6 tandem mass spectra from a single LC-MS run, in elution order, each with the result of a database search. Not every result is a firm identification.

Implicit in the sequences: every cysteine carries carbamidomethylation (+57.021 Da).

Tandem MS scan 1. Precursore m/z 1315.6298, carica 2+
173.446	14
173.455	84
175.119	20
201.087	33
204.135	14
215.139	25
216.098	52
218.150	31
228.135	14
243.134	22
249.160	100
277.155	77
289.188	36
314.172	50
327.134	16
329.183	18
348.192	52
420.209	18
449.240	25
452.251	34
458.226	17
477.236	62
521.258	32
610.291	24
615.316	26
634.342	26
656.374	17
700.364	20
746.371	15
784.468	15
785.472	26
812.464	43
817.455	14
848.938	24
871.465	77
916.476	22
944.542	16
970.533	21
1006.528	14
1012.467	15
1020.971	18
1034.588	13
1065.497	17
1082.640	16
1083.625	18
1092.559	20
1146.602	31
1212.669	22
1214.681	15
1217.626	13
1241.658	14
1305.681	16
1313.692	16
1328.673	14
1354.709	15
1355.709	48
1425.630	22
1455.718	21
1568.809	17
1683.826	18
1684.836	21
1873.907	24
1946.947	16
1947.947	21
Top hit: YIAELPTEEERAYYSAQ(deam)YYAAK 0.55 or YIAELPTEEERAYYSAQYYAAK at M+1 0.30
The extra dalton could be deamidation or an isotope peak.
Labelled peaks, taking the likeliest candidate:
173.446	14 <unassigned>
173.455	84 <unassigned>
175.119	20 <unassigned>
201.087	33 <unassigned>
204.135	14 <unassigned>
215.139	25 <unassigned>
216.098	52 <unassigned>
218.150	31 <y2>
228.135	14 <unassigned>
243.134	22 <unassigned>
249.160	100 <a2>
277.155	77 <b2>
289.188	36 <y3>
314.172	50 <IAE internal>
327.134	16 <unassigned>
329.183	18 <unassigned>
348.192	52 <b3>
420.209	18 <unassigned>
449.240	25 <a4>
452.251	34 <y4>
458.226	17 <unassigned>
477.236	62 <b4>
521.258	32 <unassigned>
610.291	24 <unassigned>
615.316	26 <y5>
634.342	26 <unassigned>
656.374	17 <unassigned>
700.364	20 <unassigned>
746.371	15 <unassigned>
784.468	15 <unassigned>
785.472	26 <unassigned>
812.464	43 <unassigned>
817.455	14 <unassigned>
848.938	24 <unassigned>
871.465	77 <unassigned>
916.476	22 <unassigned>
944.542	16 <unassigned>
970.533	21 <unassigned>
1006.528	14 <unassigned>
1012.467	15 <unassigned>
1020.971	18 <y17++>
1034.588	13 <unassigned>
1065.497	17 <y9>
1082.640	16 <unassigned>
1083.625	18 <unassigned>
1092.559	20 <unassigned>
1146.602	31 <unassigned>
1212.669	22 <unassigned>
1214.681	15 <unassigned>
1217.626	13 <unassigned>
1241.658	14 <unassigned>
1305.681	16 <unassigned>
1313.692	16 <unassigned>
1328.673	14 <unassigned>
1354.709	15 <unassigned>
1355.709	48 <unassigned>
1425.630	22 <unassigned>
1455.718	21 <unassigned>
1568.809	17 <unassigned>
1683.826	18 <unassigned>
1684.836	21 <unassigned>
1873.907	24 <unassigned>
1946.947	16 <unassigned>
1947.947	21 <unassigned>

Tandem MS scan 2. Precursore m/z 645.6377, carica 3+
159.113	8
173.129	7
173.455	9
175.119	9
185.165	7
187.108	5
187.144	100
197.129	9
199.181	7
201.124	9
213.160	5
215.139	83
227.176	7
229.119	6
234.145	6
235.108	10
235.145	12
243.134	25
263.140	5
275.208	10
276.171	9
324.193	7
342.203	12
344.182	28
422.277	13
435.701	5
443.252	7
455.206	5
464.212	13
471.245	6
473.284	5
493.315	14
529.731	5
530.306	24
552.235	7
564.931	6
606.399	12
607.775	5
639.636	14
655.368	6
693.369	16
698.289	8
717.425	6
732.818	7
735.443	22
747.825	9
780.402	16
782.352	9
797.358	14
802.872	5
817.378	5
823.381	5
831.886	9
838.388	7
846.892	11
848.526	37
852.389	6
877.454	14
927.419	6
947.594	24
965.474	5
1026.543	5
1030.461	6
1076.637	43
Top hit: EIVVVYEGMPSYGGLAGR, carrying a calcium ion in place of two protons (+37.947 Da) at an undetermined site 0.45 or ELVVVYEGMPSYGGLAGR with a calcium ion in place of two protons (+37.947 Da); the site is not settled 0.45
The sequence fits with Ile and with Leu.
Labelled peaks, taking the likeliest candidate:
159.113	8 <unassigned>
173.129	7 <unassigned>
173.455	9 <unassigned>
175.119	9 <y1>
185.165	7 <unassigned>
187.108	5 <unassigned>
187.144	100 <unassigned>
197.129	9 <unassigned>
199.181	7 <unassigned>
201.124	9 <unassigned>
213.160	5 <unassigned>
215.139	83 <a2>
227.176	7 <unassigned>
229.119	6 <unassigned>
234.145	6 <unassigned>
235.108	10 <unassigned>
235.145	12 <unassigned>
243.134	25 <b2>
263.140	5 <unassigned>
275.208	10 <unassigned>
276.171	9 <unassigned>
324.193	7 <b3-H2O>
342.203	12 <b3>
344.182	28 <unassigned>
422.277	13 <unassigned>
435.701	5 <unassigned>
443.252	7 <unassigned>
455.206	5 <unassigned>
464.212	13 <unassigned>
471.245	6 <unassigned>
473.284	5 <y5>
493.315	14 <unassigned>
529.731	5 <unassigned>
530.306	24 <y6>
552.235	7 <unassigned>
564.931	6 <y16+++>
606.399	12 <unassigned>
607.775	5 <unassigned>
639.636	14 <prec-H2O+++>
655.368	6 <unassigned>
693.369	16 <y7>
698.289	8 <y13++>
717.425	6 <unassigned>
732.818	7 <unassigned>
735.443	22 <unassigned>
747.825	9 <y14++>
780.402	16 <y8>
782.352	9 <unassigned>
797.358	14 <y15++>
802.872	5 <unassigned>
817.378	5 <unassigned>
823.381	5 <unassigned>
831.886	9 <unassigned>
838.388	7 <unassigned>
846.892	11 <y16++>
848.526	37 <unassigned>
852.389	6 <b7-H2O>
877.454	14 <y9>
927.419	6 <b8>
947.594	24 <unassigned>
965.474	5 <unassigned>
1026.543	5 <unassigned>
1030.461	6 <unassigned>
1076.637	43 <unassigned>

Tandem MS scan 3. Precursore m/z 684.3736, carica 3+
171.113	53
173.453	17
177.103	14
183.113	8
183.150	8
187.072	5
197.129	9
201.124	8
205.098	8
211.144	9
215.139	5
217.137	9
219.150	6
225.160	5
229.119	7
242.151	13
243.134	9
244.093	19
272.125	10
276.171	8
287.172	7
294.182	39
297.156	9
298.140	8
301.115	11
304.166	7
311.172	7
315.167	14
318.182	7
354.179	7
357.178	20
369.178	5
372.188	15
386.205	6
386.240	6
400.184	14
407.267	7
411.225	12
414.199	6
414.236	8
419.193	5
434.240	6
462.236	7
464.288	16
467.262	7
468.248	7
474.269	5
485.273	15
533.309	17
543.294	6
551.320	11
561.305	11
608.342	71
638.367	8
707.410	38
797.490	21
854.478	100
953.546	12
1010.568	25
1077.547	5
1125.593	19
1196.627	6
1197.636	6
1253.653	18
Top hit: GFLEVETPLMHPILGGAAAK 0.30 or GFLEVETPIMHPILGGAAAK 0.30
The sequence fits with Ile and with Leu.
Labelled peaks, taking the likeliest candidate:
171.113	53 <unassigned>
173.453	17 <unassigned>
177.103	14 <a2>
183.113	8 <unassigned>
183.150	8 <unassigned>
187.072	5 <unassigned>
197.129	9 <unassigned>
201.124	8 <y2-NH3>
205.098	8 <b2>
211.144	9 <unassigned>
215.139	5 <unassigned>
217.137	9 <unassigned>
219.150	6 <unassigned>
225.160	5 <unassigned>
229.119	7 <unassigned>
242.151	13 <unassigned>
243.134	9 <unassigned>
244.093	19 <unassigned>
272.125	10 <unassigned>
276.171	8 <unassigned>
287.172	7 <unassigned>
294.182	39 <y7++>
297.156	9 <unassigned>
298.140	8 <unassigned>
301.115	11 <unassigned>
304.166	7 <unassigned>
311.172	7 <unassigned>
315.167	14 <unassigned>
318.182	7 <b3>
354.179	7 <unassigned>
357.178	20 <unassigned>
369.178	5 <unassigned>
372.188	15 <unassigned>
386.205	6 <unassigned>
386.240	6 <unassigned>
400.184	14 <unassigned>
407.267	7 <unassigned>
411.225	12 <unassigned>
414.199	6 <unassigned>
414.236	8 <unassigned>
419.193	5 <unassigned>
434.240	6 <unassigned>
462.236	7 <unassigned>
464.288	16 <unassigned>
467.262	7 <unassigned>
468.248	7 <unassigned>
474.269	5 <y6>
485.273	15 <unassigned>
533.309	17 <unassigned>
543.294	6 <unassigned>
551.320	11 <unassigned>
561.305	11 <unassigned>
608.342	71 <unassigned>
638.367	8 <y13++>
707.410	38 <unassigned>
797.490	21 <y9>
854.478	100 <unassigned>
953.546	12 <unassigned>
1010.568	25 <unassigned>
1077.547	5 <unassigned>
1125.593	19 <unassigned>
1196.627	6 <unassigned>
1197.636	6 <unassigned>
1253.653	18 <unassigned>

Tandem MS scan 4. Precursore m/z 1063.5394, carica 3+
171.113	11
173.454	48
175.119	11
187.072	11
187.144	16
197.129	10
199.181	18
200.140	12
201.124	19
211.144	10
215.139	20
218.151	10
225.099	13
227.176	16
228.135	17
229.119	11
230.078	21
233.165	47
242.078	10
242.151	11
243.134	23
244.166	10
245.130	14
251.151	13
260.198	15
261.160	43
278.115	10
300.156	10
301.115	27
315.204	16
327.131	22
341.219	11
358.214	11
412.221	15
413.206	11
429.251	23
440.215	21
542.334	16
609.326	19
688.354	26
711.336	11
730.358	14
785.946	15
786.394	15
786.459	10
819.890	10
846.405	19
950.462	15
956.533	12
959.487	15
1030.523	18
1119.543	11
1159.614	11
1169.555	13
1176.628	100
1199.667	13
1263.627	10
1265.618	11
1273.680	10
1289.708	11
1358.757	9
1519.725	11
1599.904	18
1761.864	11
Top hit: FLLNCVWDKDEVLEHIPDNIKYDLAK at M+1 0.60 or FLLN(deam)CVWDKDEVLEHIPDNIKYDLAK 0.30
The extra dalton could be deamidation or an isotope peak.
Labelled peaks, taking the likeliest candidate:
171.113	11 <unassigned>
173.454	48 <unassigned>
175.119	11 <unassigned>
187.072	11 <unassigned>
187.144	16 <unassigned>
197.129	10 <unassigned>
199.181	18 <unassigned>
200.140	12 <y2-H2O>
201.124	19 <y2-NH3>
211.144	10 <unassigned>
215.139	20 <unassigned>
218.151	10 <y2>
225.099	13 <unassigned>
227.176	16 <unassigned>
228.135	17 <unassigned>
229.119	11 <unassigned>
230.078	21 <unassigned>
233.165	47 <a2>
242.078	10 <unassigned>
242.151	11 <unassigned>
243.134	23 <unassigned>
244.166	10 <unassigned>
245.130	14 <unassigned>
251.151	13 <unassigned>
260.198	15 <unassigned>
261.160	43 <b2>
278.115	10 <unassigned>
300.156	10 <DLA internal>
301.115	27 <unassigned>
315.204	16 <unassigned>
327.131	22 <PDN internal>
341.219	11 <LLN internal>
358.214	11 <unassigned>
412.221	15 <unassigned>
413.206	11 <unassigned>
429.251	23 <unassigned>
440.215	21 <IPDN internal>
542.334	16 <unassigned>
609.326	19 <y5>
688.354	26 <unassigned>
711.336	11 <unassigned>
730.358	14 <b6-NH3>
785.946	15 <unassigned>
786.394	15 <unassigned>
786.459	10 <unassigned>
819.890	10 <unassigned>
846.405	19 <unassigned>
950.462	15 <unassigned>
956.533	12 <unassigned>
959.487	15 <unassigned>
1030.523	18 <unassigned>
1119.543	11 <unassigned>
1159.614	11 <y10-NH3>
1169.555	13 <b19++>
1176.628	100 <y10>
1199.667	13 <unassigned>
1263.627	10 <unassigned>
1265.618	11 <unassigned>
1273.680	10 <unassigned>
1289.708	11 <y11>
1358.757	9 <unassigned>
1519.725	11 <b12>
1599.904	18 <unassigned>
1761.864	11 <b14>

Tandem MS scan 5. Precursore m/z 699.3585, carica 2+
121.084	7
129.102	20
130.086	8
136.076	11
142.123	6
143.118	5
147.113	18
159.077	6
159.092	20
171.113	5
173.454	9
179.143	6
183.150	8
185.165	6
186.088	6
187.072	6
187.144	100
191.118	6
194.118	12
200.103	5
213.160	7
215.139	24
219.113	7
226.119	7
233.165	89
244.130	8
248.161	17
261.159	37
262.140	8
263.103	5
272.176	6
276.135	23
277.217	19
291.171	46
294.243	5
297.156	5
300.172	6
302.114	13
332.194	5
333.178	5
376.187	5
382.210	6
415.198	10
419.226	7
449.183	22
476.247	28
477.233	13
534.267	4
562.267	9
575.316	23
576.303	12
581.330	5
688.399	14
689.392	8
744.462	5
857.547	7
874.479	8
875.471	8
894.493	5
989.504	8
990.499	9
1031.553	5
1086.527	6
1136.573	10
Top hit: FLFDWLVGSAN(deam)K 0.85
Labelled peaks:
121.084	7 <unassigned>
129.102	20 <y1-H2O>
130.086	8 <y1-NH3>
136.076	11 <unassigned>
142.123	6 <unassigned>
143.118	5 <unassigned>
147.113	18 <y1>
159.077	6 <unassigned>
159.092	20 <imm W>
171.113	5 <unassigned>
173.454	9 <unassigned>
179.143	6 <unassigned>
183.150	8 <unassigned>
185.165	6 <unassigned>
186.088	6 <unassigned>
187.072	6 <unassigned>
187.144	100 <unassigned>
191.118	6 <unassigned>
194.118	12 <unassigned>
200.103	5 <unassigned>
213.160	7 <unassigned>
215.139	24 <unassigned>
219.113	7 <unassigned>
226.119	7 <unassigned>
233.165	89 <a2>
244.130	8 <y2-H2O>
248.161	17 <unassigned>
261.159	37 <b2>
262.140	8 <y2>
263.103	5 <unassigned>
272.176	6 <unassigned>
276.135	23 <unassigned>
277.217	19 <unassigned>
291.171	46 <unassigned>
294.243	5 <unassigned>
297.156	5 <unassigned>
300.172	6 <unassigned>
302.114	13 <unassigned>
332.194	5 <unassigned>
333.178	5 <y3>
376.187	5 <LFD internal>
382.210	6 <unassigned>
415.198	10 <DWL internal>
419.226	7 <unassigned>
449.183	22 <FDW internal>
476.247	28 <unassigned>
477.233	13 <y5>
534.267	4 <unassigned>
562.267	9 <LFDW internal>
575.316	23 <unassigned>
576.303	12 <y6>
581.330	5 <unassigned>
688.399	14 <unassigned>
689.392	8 <y7>
744.462	5 <unassigned>
857.547	7 <unassigned>
874.479	8 <unassigned>
875.471	8 <y8>
894.493	5 <unassigned>
989.504	8 <unassigned>
990.499	9 <y9>
1031.553	5 <unassigned>
1086.527	6 <unassigned>
1136.573	10 <b10>

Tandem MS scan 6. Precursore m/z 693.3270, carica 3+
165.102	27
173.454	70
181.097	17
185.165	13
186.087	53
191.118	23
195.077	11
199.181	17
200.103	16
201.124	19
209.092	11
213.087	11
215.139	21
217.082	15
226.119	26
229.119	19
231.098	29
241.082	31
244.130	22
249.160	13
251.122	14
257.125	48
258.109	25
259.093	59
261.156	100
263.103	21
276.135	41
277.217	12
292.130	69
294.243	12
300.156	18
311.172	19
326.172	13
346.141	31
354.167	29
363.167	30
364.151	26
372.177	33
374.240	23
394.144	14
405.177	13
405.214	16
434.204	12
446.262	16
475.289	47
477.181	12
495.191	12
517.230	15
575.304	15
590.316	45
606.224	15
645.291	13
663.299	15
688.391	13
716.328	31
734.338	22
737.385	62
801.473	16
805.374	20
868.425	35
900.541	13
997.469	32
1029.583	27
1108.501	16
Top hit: EEIYQAAFQEMFDTINK at M+1 0.99
Labelled peaks:
165.102	27 <unassigned>
173.454	70 <unassigned>
181.097	17 <unassigned>
185.165	13 <unassigned>
186.087	53 <unassigned>
191.118	23 <unassigned>
195.077	11 <unassigned>
199.181	17 <unassigned>
200.103	16 <QA internal>
201.124	19 <unassigned>
209.092	11 <unassigned>
213.087	11 <unassigned>
215.139	21 <TI internal>
217.082	15 <DT internal>
226.119	26 <unassigned>
229.119	19 <unassigned>
231.098	29 <a2>
241.082	31 <b2-H2O>
244.130	22 <y2-NH3>
249.160	13 <unassigned>
251.122	14 <unassigned>
257.125	48 <unassigned>
258.109	25 <QE internal>
259.093	59 <b2>
261.156	100 <y2>
263.103	21 <FD internal>
276.135	41 <FQ internal>
277.217	12 <unassigned>
292.130	69 <YQ internal>
294.243	12 <unassigned>
300.156	18 <unassigned>
311.172	19 <unassigned>
326.172	13 <unassigned>
346.141	31 <FDT-H2O internal>
354.167	29 <b3-H2O>
363.167	30 <YQA internal>
364.151	26 <FDT internal>
372.177	33 <b3>
374.240	23 <y3>
394.144	14 <MFD internal>
405.177	13 <FQE internal>
405.214	16 <IYQ internal>
434.204	12 <YQAA internal>
446.262	16 <unassigned>
475.289	47 <y4>
477.181	12 <unassigned>
495.191	12 <MFDT internal>
517.230	15 <b4-H2O>
575.304	15 <unassigned>
590.316	45 <y5>
606.224	15 <unassigned>
645.291	13 <b5-H2O>
663.299	15 <b5>
688.391	13 <unassigned>
716.328	31 <b6-H2O>
734.338	22 <b6>
737.385	62 <y6>
801.473	16 <unassigned>
805.374	20 <b7>
868.425	35 <y7>
900.541	13 <unassigned>
997.469	32 <y8>
1029.583	27 <unassigned>
1108.501	16 <y9-NH3>

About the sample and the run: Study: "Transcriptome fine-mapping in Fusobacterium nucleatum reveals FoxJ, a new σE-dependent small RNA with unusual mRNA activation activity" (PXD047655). Sample from Fusobacterium nucleatum subsp. nucleatum ATCC 23726. Recorded for this sample: strain: ATCC 23726; material: cells; genome: NZ_CP028109.1. Enzyme: trypsin. Precursors were fragmented using HCD; instrument: Orbitrap Fusion.